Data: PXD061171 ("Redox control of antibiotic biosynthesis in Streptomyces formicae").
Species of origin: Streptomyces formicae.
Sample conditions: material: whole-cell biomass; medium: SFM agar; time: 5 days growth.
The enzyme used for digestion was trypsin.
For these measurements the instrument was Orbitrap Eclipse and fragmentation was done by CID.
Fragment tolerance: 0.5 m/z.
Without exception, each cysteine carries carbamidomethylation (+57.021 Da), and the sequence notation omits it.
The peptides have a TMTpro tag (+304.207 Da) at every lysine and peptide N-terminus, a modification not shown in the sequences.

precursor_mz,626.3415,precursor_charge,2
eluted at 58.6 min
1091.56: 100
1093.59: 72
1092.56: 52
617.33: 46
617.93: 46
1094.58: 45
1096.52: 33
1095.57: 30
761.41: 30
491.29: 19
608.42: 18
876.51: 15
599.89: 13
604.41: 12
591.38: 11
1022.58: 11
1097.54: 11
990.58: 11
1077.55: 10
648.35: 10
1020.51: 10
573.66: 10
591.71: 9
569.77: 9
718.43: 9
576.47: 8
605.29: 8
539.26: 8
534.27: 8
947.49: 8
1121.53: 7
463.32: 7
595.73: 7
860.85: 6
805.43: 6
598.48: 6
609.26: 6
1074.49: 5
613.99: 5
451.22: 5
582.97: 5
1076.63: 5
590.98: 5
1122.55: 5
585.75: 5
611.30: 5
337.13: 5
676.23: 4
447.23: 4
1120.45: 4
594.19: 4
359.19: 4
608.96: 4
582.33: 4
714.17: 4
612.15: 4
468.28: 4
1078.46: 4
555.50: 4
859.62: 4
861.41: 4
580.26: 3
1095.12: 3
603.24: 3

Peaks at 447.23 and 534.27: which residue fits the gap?
With a residue mass of 87.03, serine (S) matches the gap of 87.04.

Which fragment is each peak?
y(4) = 447.23, y(5) = 534.27, y(6) = 648.35, y(7) = 761.41, b(1) = 491.29, b(2) = 604.41, b(3) = 718.43, b(4) = 805.43, b(5) = 876.51, b(6) = 990.58, b(7) = 1077.55, y(3)-NH3 = 359.19, a(1) = 463.32, a(2) = 576.47, precursor-H2O^2+ = 617.33, b(7) M+1 = 1078.46

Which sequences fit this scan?
WLNSANSR
ID confidence: confident, 99%

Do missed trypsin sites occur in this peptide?
No site was missed.